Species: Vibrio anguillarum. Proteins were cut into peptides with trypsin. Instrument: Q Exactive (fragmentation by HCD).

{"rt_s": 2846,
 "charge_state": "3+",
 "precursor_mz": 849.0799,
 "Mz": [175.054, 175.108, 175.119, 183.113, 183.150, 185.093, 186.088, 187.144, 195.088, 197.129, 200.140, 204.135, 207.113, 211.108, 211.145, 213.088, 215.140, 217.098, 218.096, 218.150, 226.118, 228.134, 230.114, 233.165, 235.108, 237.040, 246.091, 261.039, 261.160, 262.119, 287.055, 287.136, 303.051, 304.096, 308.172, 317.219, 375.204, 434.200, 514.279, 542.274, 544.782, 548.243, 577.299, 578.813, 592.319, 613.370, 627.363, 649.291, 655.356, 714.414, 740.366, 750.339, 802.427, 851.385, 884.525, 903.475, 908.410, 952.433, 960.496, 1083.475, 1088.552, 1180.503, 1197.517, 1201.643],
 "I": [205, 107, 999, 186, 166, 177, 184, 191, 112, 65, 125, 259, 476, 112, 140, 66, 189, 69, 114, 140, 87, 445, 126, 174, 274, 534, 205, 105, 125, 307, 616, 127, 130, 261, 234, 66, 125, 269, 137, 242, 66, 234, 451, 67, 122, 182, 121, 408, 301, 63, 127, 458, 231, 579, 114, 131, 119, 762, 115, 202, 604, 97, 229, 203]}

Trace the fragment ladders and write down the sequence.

The neutral mass is 2544.218 Da for the 3+ precursor at m/z 849.0799.

y series, read from the C-terminus, starting from water plus a proton (19.018):
y1 175.119: +156.101 = R
y(n) 434.200: +259.081 = possibly C(+57.02) + V, or M + Q
y(n) 548.243: +114.043 = N
y(n) 649.291: +101.048 = T
y(n) 750.339: +101.048 = T
y(n) 851.385: +101.046 = T
y(n) 952.433: +101.048 = T
y(n) 1083.475: +131.042 = M
y(n) 1197.517: +114.042 = N
Intact peptide (MH+) less the final y ion: 1347.71 = residues not identified by this step

The b series is read from the N-terminus and starts from a proton (1.007):
b2 235.108: +234.101 = possibly A + Y, or F + S, or H + P
b(n) 542.274: +307.166 = residues not identified by this step
b(n) 655.356: +113.082 = L/I
b(n) 802.427: +147.071 = F
b(n) 903.475: +101.048 = T
b(n) 960.496: +57.021 = G
b(n) 1088.552: +128.056 = Q
b(n) 1201.643: +113.091 = L/I

b 1201.643 plus y 1197.517 differs from the neutral mass plus two protons by 147.07 = F

From these steps alone: <gap 234.101><gap 307.166>LFTGQLFNMTTTTN<gap 259.081>R. Leu and Ile weigh the same, so both are written L.

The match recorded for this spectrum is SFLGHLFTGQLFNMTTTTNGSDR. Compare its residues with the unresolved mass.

234.101 = SF (calculated 234.100)
307.166 = LGH (calculated 307.164)
259.081 = GSD (calculated 259.080)
Its calculated mass is 2544.207 Da, and the precursor gives 2544.218.

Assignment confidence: 99%
Fragment annotation: y1 175.119; internal-GQ 186.088; internal-GH 195.088; a2 207.113; b2-H2O 217.098; internal-NM-CO 218.096; internal-FL-CO 233.165; b2 235.108; internal-NM 246.091; internal-FL 261.160; internal-FN 262.119; internal-TGQ 287.136; internal-LGH 308.172; internal-LFN 375.204; y4 434.200; a5 514.279; b5 542.274; b10^2 544.782; y5 548.243; b11-H2O^2 592.319; a6 627.363; y6 649.291; b6 655.356; y7 750.339; b7 802.427; y8 851.385; b8 903.475; y9 952.433; b9 960.496; y10 1083.475; b10 1088.552; y11 1197.517; b11 1201.643